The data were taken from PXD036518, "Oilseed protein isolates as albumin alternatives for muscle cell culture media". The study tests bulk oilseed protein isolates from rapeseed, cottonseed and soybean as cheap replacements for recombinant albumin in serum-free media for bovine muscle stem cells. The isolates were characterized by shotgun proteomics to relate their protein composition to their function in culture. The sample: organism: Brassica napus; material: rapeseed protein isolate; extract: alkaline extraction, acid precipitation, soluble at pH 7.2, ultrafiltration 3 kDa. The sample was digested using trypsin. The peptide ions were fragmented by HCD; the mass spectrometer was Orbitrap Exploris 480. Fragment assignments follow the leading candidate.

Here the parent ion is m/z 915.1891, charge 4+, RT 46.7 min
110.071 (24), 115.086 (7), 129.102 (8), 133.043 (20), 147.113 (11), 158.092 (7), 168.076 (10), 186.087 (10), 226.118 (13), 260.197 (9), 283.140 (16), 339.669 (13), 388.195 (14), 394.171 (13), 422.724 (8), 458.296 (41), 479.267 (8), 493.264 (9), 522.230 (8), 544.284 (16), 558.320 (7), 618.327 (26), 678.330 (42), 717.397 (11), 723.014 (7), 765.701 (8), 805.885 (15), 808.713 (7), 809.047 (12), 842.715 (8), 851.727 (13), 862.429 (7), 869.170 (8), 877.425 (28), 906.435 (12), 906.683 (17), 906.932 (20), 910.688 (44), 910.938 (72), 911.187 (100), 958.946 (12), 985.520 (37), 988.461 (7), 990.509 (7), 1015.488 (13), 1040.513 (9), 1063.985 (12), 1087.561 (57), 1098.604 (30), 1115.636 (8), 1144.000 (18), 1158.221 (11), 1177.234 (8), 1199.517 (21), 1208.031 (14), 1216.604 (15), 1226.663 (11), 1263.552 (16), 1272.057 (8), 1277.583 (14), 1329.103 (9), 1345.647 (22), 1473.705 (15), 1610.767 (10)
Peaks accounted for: {"147.113": "y1 +K", "260.197": "y2 +L", "458.296": "y4 +PT", "618.327": "y5 +C[Carbamidomethyl]", "717.397": "y6 +V", "877.425": "y7 +C[Carbamidomethyl]", "990.509": "y8 +L", "1087.561": "y9 +P", "544.284": "y9 2+", "1216.604": "y10 +E", "1345.647": "y11 +E", "1473.705": "y12 +Q", "1610.767": "y13 +H", "805.885": "y13 2+", "862.429": "y14 2+ +L", "1063.985": "y17 2+ +C[Carbamidomethyl]NE", "1144.000": "y18 2+ +C[Carbamidomethyl]", "1208.031": "y19 2+ +Q", "1272.057": "y20 2+ +Q", "988.461": "y24 3+", "1158.221": "y28 3+", "1177.234": "y29 3+ +G", "186.087": "b2 +QG", "283.140": "b3 +P", "1115.636": "b10", "558.320": "b10 2+", "129.102": "y1-H2O", "1199.517": "y19-NH3 2+", "1263.552": "y20-NH3 2+", "168.076": "b2-H2O", "394.171": "b4-NH3", "522.230": "b5-NH3", "678.330": "b6-NH3", "339.669": "b6-NH3 2+", "388.195": "b7-NH3 2+", "985.520": "b9-NH3", "493.264": "b9-NH3 2+", "1098.604": "b10-NH3", "1226.663": "b11-NH3", "958.946": "b16-H2O 2+", "1015.488": "b17-H2O 2+", "1277.583": "b21-NH3 2+", "158.092": "a2", "910.688": "parent-H2O 4+", "910.938": "parent-NH3 4+", "226.118": "internal-PQ", "110.071": "immonium H", "133.043": "immonium C(cam)", "911.187": "parent-NH3 4+ isotope"}
Candidates, best first:
#1 QGPQQRPPLLQQC[Carbamidomethyl]C[Carbamidomethyl]NELHQEEPLC[Carbamidomethyl]VC[Carbamidomethyl]PTLK (0.99)
Precursor error: -1.3 ppm
Intensity explained: 86%
Order not shown by the fragments: Q4-R6, P7-L10, C14-E16, P27-T28